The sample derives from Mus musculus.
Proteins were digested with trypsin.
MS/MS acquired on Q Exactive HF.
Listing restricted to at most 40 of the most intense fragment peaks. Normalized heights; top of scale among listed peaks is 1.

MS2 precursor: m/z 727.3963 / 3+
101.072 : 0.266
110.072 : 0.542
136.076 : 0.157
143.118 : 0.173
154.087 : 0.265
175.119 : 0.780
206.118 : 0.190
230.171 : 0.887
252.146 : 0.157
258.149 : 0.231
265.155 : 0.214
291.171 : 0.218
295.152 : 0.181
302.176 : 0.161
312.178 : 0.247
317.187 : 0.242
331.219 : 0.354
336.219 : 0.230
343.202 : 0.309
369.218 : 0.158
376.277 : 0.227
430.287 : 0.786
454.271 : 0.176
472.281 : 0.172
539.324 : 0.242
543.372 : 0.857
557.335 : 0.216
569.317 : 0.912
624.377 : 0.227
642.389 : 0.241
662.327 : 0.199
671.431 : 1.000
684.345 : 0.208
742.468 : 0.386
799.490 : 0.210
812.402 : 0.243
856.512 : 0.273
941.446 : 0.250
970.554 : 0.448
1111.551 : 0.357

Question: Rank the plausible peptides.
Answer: [TMT6plex]-TVLQAGGNVGLEQDGTVHR - 99%

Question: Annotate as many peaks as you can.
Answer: 101.072 [imm. Q]; 110.072 [imm. H]; 175.119 [y1]; 230.171 [whole tag]; 295.152 [y2-NH3]; 312.178 [y2]; 331.219 [b1]; 430.287 [b2]; 543.372 [b3]; 569.317 [y5]; 671.431 [b4]; 684.345 [y6]; 742.468 [b5]; 799.490 [b6]; 812.402 [y7]; 856.512 [b7]; 941.446 [y8]; 970.554 [b8]; 1111.551 [y10]

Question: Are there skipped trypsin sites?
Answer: Missed cleavages: none.